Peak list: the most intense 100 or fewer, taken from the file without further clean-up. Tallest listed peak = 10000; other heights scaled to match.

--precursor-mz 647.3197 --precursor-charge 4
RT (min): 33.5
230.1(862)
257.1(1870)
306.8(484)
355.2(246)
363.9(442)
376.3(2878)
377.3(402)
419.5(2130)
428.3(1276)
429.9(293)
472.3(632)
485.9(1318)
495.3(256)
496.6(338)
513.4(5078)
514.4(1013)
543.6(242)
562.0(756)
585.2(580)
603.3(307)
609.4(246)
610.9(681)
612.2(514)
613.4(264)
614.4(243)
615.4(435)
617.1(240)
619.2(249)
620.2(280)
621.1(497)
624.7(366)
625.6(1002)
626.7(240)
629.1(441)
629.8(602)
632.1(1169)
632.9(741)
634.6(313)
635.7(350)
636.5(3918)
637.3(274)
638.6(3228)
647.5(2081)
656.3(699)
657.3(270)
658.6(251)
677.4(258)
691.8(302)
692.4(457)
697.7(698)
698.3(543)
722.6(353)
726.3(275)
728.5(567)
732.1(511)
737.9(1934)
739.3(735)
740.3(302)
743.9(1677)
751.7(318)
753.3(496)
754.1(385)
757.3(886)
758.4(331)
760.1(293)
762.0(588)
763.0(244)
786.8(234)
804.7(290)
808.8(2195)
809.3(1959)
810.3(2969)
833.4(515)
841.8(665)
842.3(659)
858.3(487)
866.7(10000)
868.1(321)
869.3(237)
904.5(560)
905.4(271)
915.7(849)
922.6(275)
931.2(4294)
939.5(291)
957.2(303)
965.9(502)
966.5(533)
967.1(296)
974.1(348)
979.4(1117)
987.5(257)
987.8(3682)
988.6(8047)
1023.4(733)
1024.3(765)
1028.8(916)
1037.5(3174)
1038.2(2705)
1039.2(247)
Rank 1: not identified

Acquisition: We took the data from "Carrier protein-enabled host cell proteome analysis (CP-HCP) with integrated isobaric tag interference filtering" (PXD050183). The sample analysed here came from Escherichia coli. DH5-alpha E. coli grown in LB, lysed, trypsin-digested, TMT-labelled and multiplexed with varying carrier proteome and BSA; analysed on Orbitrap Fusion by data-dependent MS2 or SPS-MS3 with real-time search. Digestion enzyme: trypsin. Recorded with CID fragmentation (instrument: Orbitrap Fusion). The fragment scans are low resolution (about ±0.5 m/z).